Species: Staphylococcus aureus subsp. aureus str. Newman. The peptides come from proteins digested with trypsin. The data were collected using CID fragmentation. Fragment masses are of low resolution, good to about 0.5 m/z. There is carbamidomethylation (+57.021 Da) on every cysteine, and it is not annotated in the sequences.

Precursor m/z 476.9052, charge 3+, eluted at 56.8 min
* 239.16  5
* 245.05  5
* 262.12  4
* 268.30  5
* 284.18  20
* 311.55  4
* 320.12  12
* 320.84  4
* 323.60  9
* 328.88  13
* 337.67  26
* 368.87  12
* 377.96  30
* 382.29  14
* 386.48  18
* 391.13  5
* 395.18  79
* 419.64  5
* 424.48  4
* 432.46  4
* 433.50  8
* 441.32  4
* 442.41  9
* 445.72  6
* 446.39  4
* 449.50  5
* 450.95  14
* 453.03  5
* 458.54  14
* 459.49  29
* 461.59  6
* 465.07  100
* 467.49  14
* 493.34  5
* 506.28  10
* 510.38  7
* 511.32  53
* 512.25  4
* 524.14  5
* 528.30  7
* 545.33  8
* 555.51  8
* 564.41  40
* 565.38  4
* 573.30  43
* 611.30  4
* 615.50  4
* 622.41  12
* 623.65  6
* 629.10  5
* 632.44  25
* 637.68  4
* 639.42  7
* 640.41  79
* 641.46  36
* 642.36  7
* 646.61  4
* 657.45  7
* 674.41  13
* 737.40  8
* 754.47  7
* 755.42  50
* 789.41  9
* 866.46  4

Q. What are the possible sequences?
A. FK(+8)FNEDEENLK(+8) [near certain]

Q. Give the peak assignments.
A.
268.30: y2
284.18: b2
320.84: y5++
328.88: b5-H2O++
337.67: b5++
377.96: y6++
382.29: y3
395.18: b6++
450.95: b7-H2O++
493.34: y4-H2O
511.32: y4
512.25: y4 M+1
528.30: b4-NH3
545.33: b4
564.41: y9-H2O++
573.30: y9++
622.41: y5-H2O
632.44: y10-H2O++
640.41: y5
674.41: b5
737.40: y6-H2O
755.42: y6
789.41: b6
866.46: y7-H2O

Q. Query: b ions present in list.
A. b2, b4, b5 and b6.

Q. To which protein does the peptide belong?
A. ATP-dependent Clp protease ATP-binding subunit ClpX (clpX, A6QHK8), residues 2 to 12.

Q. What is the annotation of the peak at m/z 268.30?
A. The peak at m/z 268.30 comes from y2, that is, the last 2 residues (LK), charge 1+.